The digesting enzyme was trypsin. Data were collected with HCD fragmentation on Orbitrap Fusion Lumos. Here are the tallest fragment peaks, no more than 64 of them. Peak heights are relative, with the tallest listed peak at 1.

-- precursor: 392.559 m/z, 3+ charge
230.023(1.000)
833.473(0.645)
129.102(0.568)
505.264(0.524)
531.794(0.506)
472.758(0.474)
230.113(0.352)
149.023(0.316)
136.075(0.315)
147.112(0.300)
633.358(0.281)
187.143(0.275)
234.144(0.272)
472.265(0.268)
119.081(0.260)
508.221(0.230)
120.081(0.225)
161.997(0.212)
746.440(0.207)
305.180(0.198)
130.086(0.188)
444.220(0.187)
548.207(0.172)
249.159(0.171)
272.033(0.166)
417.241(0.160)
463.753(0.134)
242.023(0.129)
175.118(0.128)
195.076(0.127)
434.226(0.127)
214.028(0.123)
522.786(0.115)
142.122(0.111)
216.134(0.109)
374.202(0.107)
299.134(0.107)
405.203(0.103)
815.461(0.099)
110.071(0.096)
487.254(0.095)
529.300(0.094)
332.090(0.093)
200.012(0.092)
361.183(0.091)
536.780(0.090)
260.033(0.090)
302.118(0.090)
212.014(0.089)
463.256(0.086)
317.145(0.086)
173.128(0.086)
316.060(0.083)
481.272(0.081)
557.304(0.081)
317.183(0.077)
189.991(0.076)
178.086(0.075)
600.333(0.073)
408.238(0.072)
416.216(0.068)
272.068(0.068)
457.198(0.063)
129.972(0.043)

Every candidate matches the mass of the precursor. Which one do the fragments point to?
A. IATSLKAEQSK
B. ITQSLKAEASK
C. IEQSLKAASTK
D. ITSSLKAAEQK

(B)
b and y ions that find a matching peak: 3 for A, 12 for B, 2 for C and 3 for D.

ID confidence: 99%
Ions assigned:
| m/z | ion |
|---|---|
| 129.10 | y1-H2O |
| 130.09 | y1-NH3 |
| 147.11 | y1 |
| 187.14 | a2 |
| 216.13 | y2-H2O |
| 230.11 | int TQ |
| 234.14 | y2 |
| 299.13 | int TQS-H2O |
| 305.18 | y3 |
| 317.15 | int TQS |
| 317.18 | y6 2+ |
| 408.24 | y8-H2O 2+ |
| 416.22 | y4-H2O |
| 417.24 | y8 2+ |
| 434.23 | y4 |
| 463.26 | b9-NH3 2+ |
| 472.27 | y9-H2O 2+ |
| 472.76 | y9-NH3 2+ |
| 481.27 | y9 2+ |
| 487.25 | y5-H2O |
| 505.26 | y5 |
| 522.79 | y10-H2O 2+ |
| 531.79 | y10 2+ |
| 633.36 | y6 |
| 746.44 | y7 |
| 815.46 | y8-H2O |
| 833.47 | y8 |